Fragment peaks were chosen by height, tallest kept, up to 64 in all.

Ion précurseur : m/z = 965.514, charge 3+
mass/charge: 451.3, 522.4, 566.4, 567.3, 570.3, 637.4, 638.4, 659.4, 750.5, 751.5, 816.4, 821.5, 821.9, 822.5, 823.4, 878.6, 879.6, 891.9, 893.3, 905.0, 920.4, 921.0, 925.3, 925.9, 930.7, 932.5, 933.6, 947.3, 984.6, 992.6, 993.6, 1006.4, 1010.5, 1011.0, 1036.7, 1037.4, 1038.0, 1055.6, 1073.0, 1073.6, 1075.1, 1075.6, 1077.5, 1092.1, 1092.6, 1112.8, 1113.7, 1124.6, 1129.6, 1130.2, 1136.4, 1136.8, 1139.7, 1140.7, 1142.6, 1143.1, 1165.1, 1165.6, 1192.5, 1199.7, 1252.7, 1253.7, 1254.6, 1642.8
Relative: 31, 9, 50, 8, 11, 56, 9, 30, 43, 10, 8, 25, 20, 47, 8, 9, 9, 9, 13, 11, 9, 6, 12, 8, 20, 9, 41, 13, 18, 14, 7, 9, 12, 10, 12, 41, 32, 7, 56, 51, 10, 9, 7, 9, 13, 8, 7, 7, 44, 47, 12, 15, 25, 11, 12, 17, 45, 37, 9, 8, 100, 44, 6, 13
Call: (+304.21)-QLLYGLM(+15.99)LPSGC(+57.02)DAAYALADK(+304.21) (99%)
Mods: a TMTpro tag on the N-terminus, oxidation on M7, carbamidomethylation on C12 and a TMTpro tag on K21 | Matched intensity: 59% | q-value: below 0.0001 | Precursor neutral mass: 2893.520 Da | Order not fixed by the main ion series: Q1-L3, G5-L6, P9-A14
Labelled peaks: y1 at 451.3, y2 at 566.4, y2 13C at 567.3, b7++ at 570.3, y3 at 637.4, y3 13C at 638.4, b3 at 659.4, y4 at 750.5, y4 13C at 751.5, y5 at 821.5, y13++ at 821.9, b4 at 822.5, b4 13C at 823.4, y14++ at 878.6, b14++ at 920.4, y6 at 984.6, b6 at 992.6, b6 13C at 993.6, b16++ at 1038.0, y7 at 1055.6, b17++ at 1073.0, b18++ at 1129.6, b7 at 1139.7, b7 13C at 1140.7, b19++ at 1165.1, b8 at 1252.7, b8 13C at 1253.7, y13 at 1642.8

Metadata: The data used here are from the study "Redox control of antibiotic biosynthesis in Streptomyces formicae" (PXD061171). The biological source of the sample is Streptomyces formicae. Protein digestion was performed with trypsin. Peptides were fragmented with CID and the spectra were recorded on Orbitrap Eclipse. Fragments were measured at unit resolution, so match them within 0.5 m/z.